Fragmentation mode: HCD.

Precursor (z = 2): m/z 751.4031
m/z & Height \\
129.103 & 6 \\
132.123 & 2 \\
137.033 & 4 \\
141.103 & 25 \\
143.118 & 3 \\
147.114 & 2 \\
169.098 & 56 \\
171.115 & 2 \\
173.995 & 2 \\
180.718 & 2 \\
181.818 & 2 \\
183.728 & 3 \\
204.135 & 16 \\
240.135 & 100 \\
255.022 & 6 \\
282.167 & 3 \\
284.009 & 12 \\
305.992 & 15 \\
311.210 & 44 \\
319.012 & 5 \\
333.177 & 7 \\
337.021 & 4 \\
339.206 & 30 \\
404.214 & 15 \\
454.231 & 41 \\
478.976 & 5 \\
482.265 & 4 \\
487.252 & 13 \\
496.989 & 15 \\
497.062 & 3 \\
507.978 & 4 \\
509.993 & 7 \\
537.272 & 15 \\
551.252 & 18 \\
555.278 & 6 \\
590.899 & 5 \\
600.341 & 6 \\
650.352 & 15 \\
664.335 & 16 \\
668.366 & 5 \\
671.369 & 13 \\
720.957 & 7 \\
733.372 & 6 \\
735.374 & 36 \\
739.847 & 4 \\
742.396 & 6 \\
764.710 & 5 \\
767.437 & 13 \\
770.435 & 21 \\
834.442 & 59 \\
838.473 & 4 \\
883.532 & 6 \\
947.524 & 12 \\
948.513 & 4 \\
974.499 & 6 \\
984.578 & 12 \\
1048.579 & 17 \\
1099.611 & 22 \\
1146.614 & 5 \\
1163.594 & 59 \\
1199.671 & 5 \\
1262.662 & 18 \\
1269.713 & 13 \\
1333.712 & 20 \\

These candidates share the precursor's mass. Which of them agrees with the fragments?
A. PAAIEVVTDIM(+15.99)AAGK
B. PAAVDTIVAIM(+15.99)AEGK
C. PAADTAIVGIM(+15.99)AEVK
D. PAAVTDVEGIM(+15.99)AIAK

Choice B, PAAVDTIVAIM(+15.99)AEGK. Totals of matched b and y ions: 7 for A, 21 for B, 5 for C and 9 for D.

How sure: confident
Peak assignments: 129.10 (y1-H2O); 141.10 (a2); 143.12 (AV-CO internal); 147.11 (y1); 169.10 (b2); 171.12 (AV internal); 204.14 (y2); 240.14 (b3); 311.21 (a4); 333.18 (y3); 339.21 (b4); 404.21 (y4); 454.23 (b5); 487.25 (y5-CH4SO); 537.27 (b6-H2O); 551.25 (y5); 555.28 (b6); 600.34 (y6-CH4SO); 650.35 (b7-H2O); 664.34 (y6); 668.37 (b7); 735.37 (y7); 742.40 (p-H2O++); 767.44 (b8); 834.44 (y8); 838.47 (b9); 883.53 (y9-CH4SO); 947.52 (y9); 984.58 (y10-CH4SO); 1048.58 (y10); 1099.61 (y11-CH4SO); 1163.59 (y11); 1262.66 (y12); 1269.71 (y13-CH4SO); 1333.71 (y13)